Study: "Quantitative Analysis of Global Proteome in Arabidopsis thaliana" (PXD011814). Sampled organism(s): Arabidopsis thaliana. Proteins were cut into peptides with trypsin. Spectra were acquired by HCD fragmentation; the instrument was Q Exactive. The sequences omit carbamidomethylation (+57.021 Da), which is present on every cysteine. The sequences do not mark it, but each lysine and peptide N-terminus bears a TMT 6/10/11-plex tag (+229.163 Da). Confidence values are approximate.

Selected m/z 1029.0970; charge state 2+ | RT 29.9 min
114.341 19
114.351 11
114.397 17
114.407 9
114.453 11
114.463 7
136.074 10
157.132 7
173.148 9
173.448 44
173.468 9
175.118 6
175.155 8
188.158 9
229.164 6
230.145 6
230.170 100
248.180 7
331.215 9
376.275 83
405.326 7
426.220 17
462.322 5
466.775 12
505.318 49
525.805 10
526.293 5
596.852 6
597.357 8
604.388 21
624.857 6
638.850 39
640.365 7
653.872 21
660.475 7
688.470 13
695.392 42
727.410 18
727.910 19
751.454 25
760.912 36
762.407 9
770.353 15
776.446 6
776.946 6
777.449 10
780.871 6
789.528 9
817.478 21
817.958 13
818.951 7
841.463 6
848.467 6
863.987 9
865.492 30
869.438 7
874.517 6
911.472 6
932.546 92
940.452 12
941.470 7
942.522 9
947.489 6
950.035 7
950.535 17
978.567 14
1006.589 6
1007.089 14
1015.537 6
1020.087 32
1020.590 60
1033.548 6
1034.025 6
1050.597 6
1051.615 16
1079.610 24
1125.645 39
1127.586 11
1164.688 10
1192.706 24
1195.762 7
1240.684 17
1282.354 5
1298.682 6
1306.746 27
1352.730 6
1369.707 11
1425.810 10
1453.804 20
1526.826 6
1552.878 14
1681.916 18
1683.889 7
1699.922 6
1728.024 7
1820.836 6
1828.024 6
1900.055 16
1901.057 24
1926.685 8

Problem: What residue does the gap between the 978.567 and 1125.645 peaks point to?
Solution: Gap 147.078: phenylalanine (F), residue mass 147.068.

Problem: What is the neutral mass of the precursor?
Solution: Result 2056.179 Da; calc: (m/z − 1.00728) × 2.

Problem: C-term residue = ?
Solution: Lysine, written K.

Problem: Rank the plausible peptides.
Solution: TKEDFINFVEK
Confidence in the match: very high, 99%

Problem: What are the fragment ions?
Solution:
m/z 376.28: y1
m/z 505.32: y2
m/z 604.39: y3
m/z 751.45: y4
m/z 865.49: y5
m/z 978.57: y6
m/z 1125.65: y7
m/z 1240.68: y8
m/z 1369.71: y9
m/z 863.99: y10^2
m/z 331.22: b1
m/z 688.47: b2
m/z 932.55: b4
m/z 1079.61: b5
m/z 1192.71: b6
m/z 596.85: b6^2
m/z 1306.75: b7
m/z 653.87: b7^2
m/z 1453.80: b8
m/z 727.41: b8^2
m/z 1552.88: b9
m/z 776.95: b9^2
m/z 1681.92: b10
m/z 841.46: b10^2
m/z 848.47: y5-NH3
m/z 660.48: a2
m/z 789.53: a3
m/z 1051.62: a5
m/z 1425.81: a8
m/z 1020.09: precursor-H2O^2
m/z 1020.59: precursor-NH3^2
m/z 230.17: intact tag
m/z 597.36: b6^2+i
m/z 727.91: b8^2+i
m/z 777.45: b9^2+i